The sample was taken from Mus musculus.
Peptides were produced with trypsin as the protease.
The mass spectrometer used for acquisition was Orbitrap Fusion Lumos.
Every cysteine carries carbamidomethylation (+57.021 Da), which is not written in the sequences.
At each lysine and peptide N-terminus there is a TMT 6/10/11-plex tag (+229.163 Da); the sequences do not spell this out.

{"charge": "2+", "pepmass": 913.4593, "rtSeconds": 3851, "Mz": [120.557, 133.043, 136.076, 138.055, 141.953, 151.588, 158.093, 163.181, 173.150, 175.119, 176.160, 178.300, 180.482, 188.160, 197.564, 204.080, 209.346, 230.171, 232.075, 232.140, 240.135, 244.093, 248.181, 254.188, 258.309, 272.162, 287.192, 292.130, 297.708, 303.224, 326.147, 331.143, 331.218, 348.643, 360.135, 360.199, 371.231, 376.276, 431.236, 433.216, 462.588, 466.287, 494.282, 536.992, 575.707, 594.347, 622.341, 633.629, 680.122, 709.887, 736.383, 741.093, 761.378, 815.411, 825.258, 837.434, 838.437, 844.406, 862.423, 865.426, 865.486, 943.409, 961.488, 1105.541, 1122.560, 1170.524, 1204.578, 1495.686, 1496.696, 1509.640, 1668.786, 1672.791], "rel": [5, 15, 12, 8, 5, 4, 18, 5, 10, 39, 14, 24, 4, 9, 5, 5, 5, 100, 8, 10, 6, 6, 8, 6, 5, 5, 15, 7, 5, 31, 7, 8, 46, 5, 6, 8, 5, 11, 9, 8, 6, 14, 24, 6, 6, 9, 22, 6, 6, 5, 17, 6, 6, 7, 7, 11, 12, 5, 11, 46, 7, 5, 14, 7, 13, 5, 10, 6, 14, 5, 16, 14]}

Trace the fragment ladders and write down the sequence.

Neutral mass 1824.904 Da (precursor m/z 913.4593, 2+).

y ladder (C-terminus first), start = water + proton (19.018):
y1 175.119: +156.101 = R
y2 232.140: +57.021 = G
y3 360.199: +128.059 = Q
y4 431.236: +71.037 = A
y ion 761.378: +330.142 = a gap, not read here
y ion 862.423: +101.045 = T
y ion 961.488: +99.065 = V
y ion 1204.578: +243.090 = a mass that would fit D + Q, or E + N, or G + W
y ion 1495.686: +291.108 = a mass that would fit Q + Y
The last y ion falls 330.23 short of MH+, which corresponds to T with the terminal +229.16

From a start of one proton (1.007), the b ions read from the N-terminal end:
b1 331.218: +330.211 = T with the terminal +229.16
b2 494.282: +163.064 = Y
b3 622.341: +128.059 = Q
b4 736.383: +114.042 = N
b5 865.426: +129.043 = E
b ion 1122.560: +257.134 = a mass that would fit A + W, or R + T

Joining the ladders at b 1122.560 and y 761.378: 57.02 = G
Joining the ladders at b 1122.560 and y 431.236: 273.12 = a mass that would fit C(+57.02) + L/I, or S + W

Sequence with mass gaps: TYQNEVTG<gap 273.12>AQGR.

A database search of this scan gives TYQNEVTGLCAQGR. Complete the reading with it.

273.12 Da is LC(cam), whose residues add up to 273.115.
Total: 1824.899 Da calculated, 1824.904 Da from the precursor.

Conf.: confident, 99%
Fragment ions: 133.043 = imm(C(cam)); 136.076 = imm(Y); 158.093 = y1-NH3; 175.119 = y1; 204.080 = internal-CA-CO; 230.171 = whole tag; 232.075 = internal-CA; 232.140 = y2; 244.093 = internal-NE; 272.162 = internal-TGL; 292.130 = internal-YQ; 303.224 = a1; 331.143 = internal-GLC; 331.218 = b1; 360.135 = internal-CAQ; 360.199 = y3; 371.231 = internal-VTGL; 431.236 = y4; 466.287 = a2; 494.282 = b2; 594.347 = a3; 622.341 = b3; 736.383 = b4; 761.378 = y7; 837.434 = a5; 844.406 = y8-H2O; 862.423 = y8; 865.426 = b5; 961.488 = y9; 1105.541 = b8-NH3; 1122.560 = b8; 1204.578 = y11; 1495.686 = y13